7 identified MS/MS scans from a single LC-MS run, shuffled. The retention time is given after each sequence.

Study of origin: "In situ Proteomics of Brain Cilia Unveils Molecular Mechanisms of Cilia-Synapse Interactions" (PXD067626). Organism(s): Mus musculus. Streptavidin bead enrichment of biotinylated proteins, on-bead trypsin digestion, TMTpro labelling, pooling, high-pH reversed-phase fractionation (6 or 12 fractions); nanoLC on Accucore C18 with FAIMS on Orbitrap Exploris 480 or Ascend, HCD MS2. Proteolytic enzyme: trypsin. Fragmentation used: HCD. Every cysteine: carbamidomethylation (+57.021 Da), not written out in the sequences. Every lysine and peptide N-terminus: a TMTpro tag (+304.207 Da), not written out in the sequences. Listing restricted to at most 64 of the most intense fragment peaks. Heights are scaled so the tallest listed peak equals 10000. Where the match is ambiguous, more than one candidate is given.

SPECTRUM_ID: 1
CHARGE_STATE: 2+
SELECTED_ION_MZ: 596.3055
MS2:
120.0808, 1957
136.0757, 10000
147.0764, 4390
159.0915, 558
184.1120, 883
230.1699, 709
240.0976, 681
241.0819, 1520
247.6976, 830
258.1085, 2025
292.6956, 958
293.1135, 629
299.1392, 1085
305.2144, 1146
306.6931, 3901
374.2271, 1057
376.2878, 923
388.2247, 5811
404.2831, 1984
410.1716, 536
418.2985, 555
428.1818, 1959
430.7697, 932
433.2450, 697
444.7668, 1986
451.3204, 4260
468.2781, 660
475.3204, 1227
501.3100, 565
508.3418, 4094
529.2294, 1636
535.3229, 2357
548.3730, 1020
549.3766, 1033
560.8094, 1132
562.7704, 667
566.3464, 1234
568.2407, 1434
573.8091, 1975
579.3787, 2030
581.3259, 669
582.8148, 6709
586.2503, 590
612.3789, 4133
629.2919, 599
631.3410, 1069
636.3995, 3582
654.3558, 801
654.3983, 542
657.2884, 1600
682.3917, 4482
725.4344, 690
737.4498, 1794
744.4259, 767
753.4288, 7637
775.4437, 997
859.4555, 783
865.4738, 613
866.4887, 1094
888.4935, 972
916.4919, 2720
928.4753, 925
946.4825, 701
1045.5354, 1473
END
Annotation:
y1 +Q 147.0764
y5 657.2884
b1 +V 404.2831
b2 +M 535.3229
b3 +F 682.3917
b4 +A 753.4288
b5 +Y 916.4919
b6 +E 1045.5354
y2-H2O 258.1085
a1 376.2878
a3 654.3983
a4 725.4344
a5 888.4935
imm(F) 120.0808
imm(Y) 136.0757
tag ion 305.2144
Match: VMFAYEQ
Posterior probability: 95%
Close rivals: none in contention
RT: 63.3 min

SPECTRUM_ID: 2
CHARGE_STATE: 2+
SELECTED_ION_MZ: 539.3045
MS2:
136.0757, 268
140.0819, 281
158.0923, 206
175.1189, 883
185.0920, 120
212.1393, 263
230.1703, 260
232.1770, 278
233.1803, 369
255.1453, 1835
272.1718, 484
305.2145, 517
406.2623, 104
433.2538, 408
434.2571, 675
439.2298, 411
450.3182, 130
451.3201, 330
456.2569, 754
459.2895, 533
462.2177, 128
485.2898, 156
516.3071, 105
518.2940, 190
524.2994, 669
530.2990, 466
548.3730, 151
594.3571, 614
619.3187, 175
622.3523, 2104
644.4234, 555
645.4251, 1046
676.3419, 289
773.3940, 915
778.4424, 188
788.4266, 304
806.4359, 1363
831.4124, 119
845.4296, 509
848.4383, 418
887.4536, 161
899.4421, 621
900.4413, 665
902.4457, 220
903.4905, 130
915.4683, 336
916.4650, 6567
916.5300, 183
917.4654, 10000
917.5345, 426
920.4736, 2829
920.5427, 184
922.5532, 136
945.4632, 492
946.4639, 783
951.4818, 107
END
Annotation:
y1 +R 175.1189
y2 +P 272.1718
y4 +PS 456.2569
y5 +Y 619.3187
y6 +G 676.3419
b2 +PG 459.2895
b3 +Y 622.3523
b5 +PS 806.4359
b6 +P 903.4905
y1-NH3 158.0923
y2-NH3 255.1453
y4-NH3 439.2298
b5-H2O 788.4266
a3 594.3571
a5 778.4424
precursor-H2O++ 530.2990
imm(Y) 136.0757
tag ion 305.2145
Match: PGYPSPR
Posterior probability: 98%
Close rivals: none in contention
RT: 16.5 min

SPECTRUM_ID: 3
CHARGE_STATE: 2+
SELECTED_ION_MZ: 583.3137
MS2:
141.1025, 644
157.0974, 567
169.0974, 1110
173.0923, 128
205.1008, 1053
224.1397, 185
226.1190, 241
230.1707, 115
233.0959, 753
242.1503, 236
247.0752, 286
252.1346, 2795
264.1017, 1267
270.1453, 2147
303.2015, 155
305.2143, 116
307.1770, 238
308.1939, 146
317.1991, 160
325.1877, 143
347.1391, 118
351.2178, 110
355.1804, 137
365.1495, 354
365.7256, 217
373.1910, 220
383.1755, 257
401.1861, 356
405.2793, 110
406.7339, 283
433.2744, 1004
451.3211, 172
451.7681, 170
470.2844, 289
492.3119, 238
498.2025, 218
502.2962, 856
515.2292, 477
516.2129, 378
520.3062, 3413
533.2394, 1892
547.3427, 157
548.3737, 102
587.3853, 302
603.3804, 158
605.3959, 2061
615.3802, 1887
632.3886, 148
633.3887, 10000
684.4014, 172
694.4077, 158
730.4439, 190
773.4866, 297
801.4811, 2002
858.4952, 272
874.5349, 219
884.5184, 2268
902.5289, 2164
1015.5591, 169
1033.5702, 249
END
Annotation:
y2 +MN 264.1017
y3 +T 365.1495
y5 +PA 533.2394
b1 +Q 433.2744
b2 +S 520.3062
b3 +I 633.3887
b4 +P 730.4439
b5 +A 801.4811
b6 +T 902.5289
b7 +M 1033.5702
y2-NH3 247.0752
y3-H2O 347.1391
y5-H2O 515.2292
y5-NH3 516.2129
b2-H2O 502.2962
b3-H2O 615.3802
b6-H2O 884.5184
b7-H2O 1015.5591
a1 405.2793
a2 492.3119
a3 605.3959
a5 773.4866
a6 874.5349
int(PA-CO) 141.1025
int(PA) 169.0974
int(AT) 173.0923
int(TM-CO) 205.1008
int(TM) 233.0959
int(PAT-H2O) 252.1346
int(PAT) 270.1453
int(PATM) 401.1861
tag ion 305.2143
Match: QSIPATMN
Posterior probability: 99%
Close rivals: none in contention
RT: 31.3 min

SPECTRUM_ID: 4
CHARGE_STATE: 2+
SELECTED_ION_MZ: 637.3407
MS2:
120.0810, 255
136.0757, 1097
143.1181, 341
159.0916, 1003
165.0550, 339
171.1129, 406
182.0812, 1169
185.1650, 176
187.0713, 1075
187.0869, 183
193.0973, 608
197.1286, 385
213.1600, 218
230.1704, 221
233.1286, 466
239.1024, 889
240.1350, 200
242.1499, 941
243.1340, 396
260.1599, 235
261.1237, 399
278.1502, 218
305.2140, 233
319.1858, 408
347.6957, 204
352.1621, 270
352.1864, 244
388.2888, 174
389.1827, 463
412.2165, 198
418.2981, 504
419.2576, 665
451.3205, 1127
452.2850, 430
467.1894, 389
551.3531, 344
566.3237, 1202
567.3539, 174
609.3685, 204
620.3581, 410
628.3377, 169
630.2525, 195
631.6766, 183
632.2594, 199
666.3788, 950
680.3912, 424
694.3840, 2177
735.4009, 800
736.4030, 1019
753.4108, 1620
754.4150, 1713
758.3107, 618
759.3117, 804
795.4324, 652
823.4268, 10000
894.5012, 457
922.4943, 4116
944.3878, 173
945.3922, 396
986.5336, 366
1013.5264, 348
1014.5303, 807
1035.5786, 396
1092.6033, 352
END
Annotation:
y1 +Y 182.0812
y2 +G 239.1024
y3 +L 352.1864
b1 +N 419.2576
b2 +F 566.3237
b4 +AG 694.3840
b5 +E 823.4268
b6 +V 922.4943
b7 +L 1035.5786
b8 +G 1092.6033
a3 609.3685
a5 795.4324
a6 894.5012
precursor-H2O++ 628.3377
int(LG-CO) 143.1181
int(LG) 171.1129
int(VL-CO) 185.1650
int(GE) 187.0713
int(VL) 213.1600
imm(F) 120.0810
imm(Y) 136.0757
tag ion 305.2140
Match: NFAGEVLGY
Posterior probability: 99%
Close rivals: none in contention
RT: 71.3 min

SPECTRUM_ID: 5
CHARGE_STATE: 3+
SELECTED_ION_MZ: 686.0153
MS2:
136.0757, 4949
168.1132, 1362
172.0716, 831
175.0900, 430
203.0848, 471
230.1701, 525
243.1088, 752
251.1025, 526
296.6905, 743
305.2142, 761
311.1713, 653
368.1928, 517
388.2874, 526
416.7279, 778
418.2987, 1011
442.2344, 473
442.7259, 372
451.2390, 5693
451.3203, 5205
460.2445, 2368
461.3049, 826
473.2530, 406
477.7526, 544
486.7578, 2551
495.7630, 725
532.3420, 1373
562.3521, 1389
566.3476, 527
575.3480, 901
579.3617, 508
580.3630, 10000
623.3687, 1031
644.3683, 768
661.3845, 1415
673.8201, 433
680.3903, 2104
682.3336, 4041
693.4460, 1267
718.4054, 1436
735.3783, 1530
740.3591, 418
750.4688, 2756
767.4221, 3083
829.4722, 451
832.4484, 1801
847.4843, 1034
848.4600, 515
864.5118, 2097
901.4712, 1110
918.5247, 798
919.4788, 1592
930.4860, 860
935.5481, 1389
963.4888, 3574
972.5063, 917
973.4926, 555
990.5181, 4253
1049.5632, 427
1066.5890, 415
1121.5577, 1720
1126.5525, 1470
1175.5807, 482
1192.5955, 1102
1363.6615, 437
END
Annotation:
y1 +K 451.3203
y2 +D 566.3476
y3 +G 623.3687
y4 +G 680.3903
y5 +S 767.4221
y6 +Y 930.4860
b2 +GV 461.3049
b3 +N 575.3480
b4 +C 735.3783
b5 +I 848.4600
b6 +D 963.4888
b7 +Y 1126.5525
imm(Y) 136.0757
tag ion 305.2142
Match: GVNCIDYYSGGDK
Posterior probability: 99%
Close rivals: none in contention
RT: 48.7 min

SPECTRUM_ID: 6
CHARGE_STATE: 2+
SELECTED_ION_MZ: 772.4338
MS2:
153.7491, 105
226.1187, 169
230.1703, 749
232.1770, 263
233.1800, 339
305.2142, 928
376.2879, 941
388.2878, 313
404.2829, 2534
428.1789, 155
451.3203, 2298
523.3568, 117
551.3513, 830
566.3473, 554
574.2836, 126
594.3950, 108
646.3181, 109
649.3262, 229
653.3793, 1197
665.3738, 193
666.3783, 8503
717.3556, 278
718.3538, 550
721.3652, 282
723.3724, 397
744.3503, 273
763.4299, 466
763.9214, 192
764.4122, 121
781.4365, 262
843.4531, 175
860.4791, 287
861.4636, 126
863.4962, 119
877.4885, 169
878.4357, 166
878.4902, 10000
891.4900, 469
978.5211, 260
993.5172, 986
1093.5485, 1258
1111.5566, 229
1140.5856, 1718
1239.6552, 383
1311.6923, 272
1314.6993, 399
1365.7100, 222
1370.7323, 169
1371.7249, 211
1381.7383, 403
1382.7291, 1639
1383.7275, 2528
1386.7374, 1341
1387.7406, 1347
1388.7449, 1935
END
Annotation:
y1 +K 451.3203
y2 +D 566.3473
y3 +S 653.3793
y4 +Q 781.4365
y5 +P 878.4902
y6 +D 993.5172
y7 +F 1140.5856
b1 +V 404.2829
b2 +F 551.3513
b3 +D 666.3783
b4 +P 763.4299
b5 +Q 891.4900
b6 +S 978.5211
b7 +D 1093.5485
y4-NH3 764.4122
y5-H2O 860.4791
y5-NH3 861.4636
a1 376.2879
a2 523.3568
a5 863.4962
precursor-NH3++ 763.9214
int(PQ) 226.1187
int(DPQS) 428.1789
tag ion 305.2142
Match: VFDPQSDK
Posterior probability: 99%
Close rivals: none in contention
RT: 41.9 min

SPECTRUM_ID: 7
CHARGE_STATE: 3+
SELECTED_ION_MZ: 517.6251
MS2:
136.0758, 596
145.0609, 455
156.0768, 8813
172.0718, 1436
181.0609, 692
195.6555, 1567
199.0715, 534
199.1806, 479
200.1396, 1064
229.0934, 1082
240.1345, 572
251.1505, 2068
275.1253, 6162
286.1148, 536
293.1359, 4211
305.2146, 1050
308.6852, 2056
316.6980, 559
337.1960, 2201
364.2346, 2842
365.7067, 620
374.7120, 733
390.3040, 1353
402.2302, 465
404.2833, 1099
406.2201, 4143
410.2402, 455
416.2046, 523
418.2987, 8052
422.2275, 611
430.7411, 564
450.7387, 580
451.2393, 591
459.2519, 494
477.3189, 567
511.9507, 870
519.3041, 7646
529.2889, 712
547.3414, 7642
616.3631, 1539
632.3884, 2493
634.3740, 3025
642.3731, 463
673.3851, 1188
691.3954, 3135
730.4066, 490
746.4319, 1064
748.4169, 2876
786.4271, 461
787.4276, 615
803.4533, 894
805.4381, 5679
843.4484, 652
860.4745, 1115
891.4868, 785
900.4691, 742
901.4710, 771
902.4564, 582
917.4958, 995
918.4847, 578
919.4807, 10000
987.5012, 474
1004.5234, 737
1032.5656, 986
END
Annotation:
y1 +H 156.0768
y2 +H 293.1359
y3 +I 406.2201
y4 +L 519.3041
y5 +I 632.3884
y5++ 316.6980
y6 +N 746.4319
y7 +G 803.4533
y7++ 402.2302
y8 +G 860.4745
y8++ 430.7411
y9 +G 917.4958
y9++ 459.2519
y10 +S 1004.5234
b1 +I 418.2987
b2 +E 547.3414
b3 +S 634.3740
b4 +G 691.3954
b5 +G 748.4169
b6 +G 805.4381
b7 +N 919.4807
b8 +I 1032.5656
y2-H2O 275.1253
y7-NH3 786.4271
y8-NH3 843.4484
y8-NH3++ 422.2275
y9-NH3 900.4691
y9-NH3++ 450.7387
y10-NH3 987.5012
b3-H2O 616.3631
b4-H2O 673.3851
b5-H2O 730.4066
b6-H2O 787.4276
b7-H2O 901.4710
b7-NH3 902.4564
a1 390.3040
a7 891.4868
precursor-NH3+++ 511.9507
int(SG) 145.0609
int(GN) 172.0718
int(GGN) 229.0934
int(IH) 251.1505
int(GGGN) 286.1148
int(LIH) 364.2346
int(ILIH) 477.3189
tag ion 305.2146
y9-NH3++ M+1 451.2393
Match: IESGGGNILIHH
Posterior probability: 99%
Close rivals: none in contention
RT: 40.2 min